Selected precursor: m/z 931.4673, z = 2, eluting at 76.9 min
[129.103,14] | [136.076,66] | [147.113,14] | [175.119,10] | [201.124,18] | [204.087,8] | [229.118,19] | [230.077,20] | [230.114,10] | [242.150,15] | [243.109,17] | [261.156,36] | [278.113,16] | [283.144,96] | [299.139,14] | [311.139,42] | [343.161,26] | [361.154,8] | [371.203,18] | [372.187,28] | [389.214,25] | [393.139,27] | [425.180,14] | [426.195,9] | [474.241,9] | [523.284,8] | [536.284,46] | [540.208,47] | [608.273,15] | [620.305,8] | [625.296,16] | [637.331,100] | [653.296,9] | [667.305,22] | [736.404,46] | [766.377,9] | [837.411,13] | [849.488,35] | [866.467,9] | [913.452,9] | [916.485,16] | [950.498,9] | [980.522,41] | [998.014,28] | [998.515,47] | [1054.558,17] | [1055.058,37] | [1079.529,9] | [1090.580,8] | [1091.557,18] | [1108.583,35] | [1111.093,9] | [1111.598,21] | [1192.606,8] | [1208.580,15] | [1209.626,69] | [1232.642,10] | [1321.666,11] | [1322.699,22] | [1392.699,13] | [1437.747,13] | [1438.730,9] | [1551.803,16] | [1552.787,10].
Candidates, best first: {"FYNDLTQMLVTFQNK": "fairly confident"}
Explained intensity: 74%
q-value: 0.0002
Organism: Psylliodes chrysocephalus
Residues whose order the peaks leave open: F1-Y2
What each peak is:
129.103,y1-H2O+
136.076,Y immonium
147.113,y1+
201.124,int(VT)
229.118,int(DL)
230.077,int(ND)
230.114,int(TQ)
243.109,int(QN)
261.156,y2+
278.113,int(YN)
283.144,a2+
311.139,b2+
343.161,int(NDL)
361.154,int(TQM)
371.203,y3-H2O+
372.187,y3-NH3+
389.214,y3+
393.139,int(YND)
425.180,b3+
474.241,int(LTQM)
536.284,y4+
540.208,b4+
620.305,y5-NH3+
625.296,a5+
637.331,y5+
653.296,b5+
736.404,y6+
849.488,y7+
980.522,y8+
1090.580,y9-H2O+
1091.557,y9-NH3+
1108.583,y9+
1192.606,y10-NH3+
1208.580,b10-NH3+
1209.626,y10+
1322.699,y11+
1437.747,y12+
1551.803,y13+

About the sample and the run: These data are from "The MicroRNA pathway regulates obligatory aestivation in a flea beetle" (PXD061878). Source organism: Psylliodes chrysocephalus. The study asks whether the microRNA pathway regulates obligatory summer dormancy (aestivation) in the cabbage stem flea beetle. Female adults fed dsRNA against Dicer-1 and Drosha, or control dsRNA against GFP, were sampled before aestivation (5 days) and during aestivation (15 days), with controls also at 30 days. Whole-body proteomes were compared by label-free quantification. Sample conditions: material: whole body, adult females (pool of 4). The digestion used trypsin. For these measurements the instrument was Q Exactive and fragmentation was done by HCD.